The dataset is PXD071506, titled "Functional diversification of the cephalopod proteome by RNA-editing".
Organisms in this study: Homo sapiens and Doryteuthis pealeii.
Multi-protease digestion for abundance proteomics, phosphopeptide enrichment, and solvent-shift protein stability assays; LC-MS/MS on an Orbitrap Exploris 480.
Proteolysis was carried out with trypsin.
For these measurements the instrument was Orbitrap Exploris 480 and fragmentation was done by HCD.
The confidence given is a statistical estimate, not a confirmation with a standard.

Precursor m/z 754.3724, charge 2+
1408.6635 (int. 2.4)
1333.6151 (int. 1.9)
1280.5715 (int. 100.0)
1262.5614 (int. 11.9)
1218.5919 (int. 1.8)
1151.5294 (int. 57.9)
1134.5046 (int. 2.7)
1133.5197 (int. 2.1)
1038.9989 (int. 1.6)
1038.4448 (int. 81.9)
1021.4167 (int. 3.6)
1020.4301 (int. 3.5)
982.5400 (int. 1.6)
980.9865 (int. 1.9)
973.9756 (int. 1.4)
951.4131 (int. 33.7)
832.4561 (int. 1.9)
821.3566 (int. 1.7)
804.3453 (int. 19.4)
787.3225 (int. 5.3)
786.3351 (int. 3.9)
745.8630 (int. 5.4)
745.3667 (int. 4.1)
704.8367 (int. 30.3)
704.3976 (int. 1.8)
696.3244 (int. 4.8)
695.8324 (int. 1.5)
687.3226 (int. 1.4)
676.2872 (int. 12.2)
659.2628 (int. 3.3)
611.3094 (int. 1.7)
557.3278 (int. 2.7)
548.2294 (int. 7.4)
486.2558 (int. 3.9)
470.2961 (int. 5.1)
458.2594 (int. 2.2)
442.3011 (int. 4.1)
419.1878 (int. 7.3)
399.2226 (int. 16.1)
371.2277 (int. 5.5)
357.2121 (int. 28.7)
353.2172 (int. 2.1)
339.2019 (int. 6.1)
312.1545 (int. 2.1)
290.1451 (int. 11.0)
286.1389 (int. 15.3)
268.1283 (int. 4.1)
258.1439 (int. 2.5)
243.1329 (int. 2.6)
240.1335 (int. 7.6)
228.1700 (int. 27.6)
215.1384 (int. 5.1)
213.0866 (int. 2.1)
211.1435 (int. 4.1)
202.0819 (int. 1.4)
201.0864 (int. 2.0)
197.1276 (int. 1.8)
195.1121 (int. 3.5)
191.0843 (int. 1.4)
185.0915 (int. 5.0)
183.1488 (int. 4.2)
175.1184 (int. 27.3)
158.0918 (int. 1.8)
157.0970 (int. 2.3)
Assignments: 158.0918 (y1-NH3); 175.1184 (y1); 211.1435 (b2-NH3); 215.1384 (internal EL-CO); 228.1700 (b2); 240.1335 (internal KE-H2O); 243.1329 (internal EL); 258.1439 (internal KE); 290.1451 (y2); 339.2019 (b3-H2O); 353.2172 (internal KEL-H2O); 357.2121 (b3); 371.2277 (internal KEL); 419.1878 (y3); 442.3011 (a4); 458.2594 (internal KELS); 470.2961 (b4); 548.2294 (y4); 557.3278 (b5); 659.2628 (y5-NH3); 676.2872 (y5); 695.8324 (y11-H2O++); 696.3244 (y11-NH3++); 704.3976 (b6); 704.8367 (y11++); 745.3667 (prec-H2O++); 745.8630 (prec-NH3++); 786.3351 (y6-H2O); 787.3225 (y6-NH3); 804.3453 (y6); 832.4561 (b7); 951.4131 (y7); 1020.4301 (y8-H2O); 1021.4167 (y8-NH3); 1038.4448 (y8); 1133.5197 (y9-H2O); 1134.5046 (y9-NH3); 1151.5294 (y9); 1218.5919 (b10); 1262.5614 (y10-H2O); 1280.5715 (y10); 1333.6151 (b11); 1408.6635 (y11)
Ranked matches:
* VKELSFQQEEDR (very high)
Calculated mass: 1506.7314 Da
Backbone bonds with an ion: 11 of 11
Measured neutral mass: 1506.730 Da
Order not shown by the fragments: none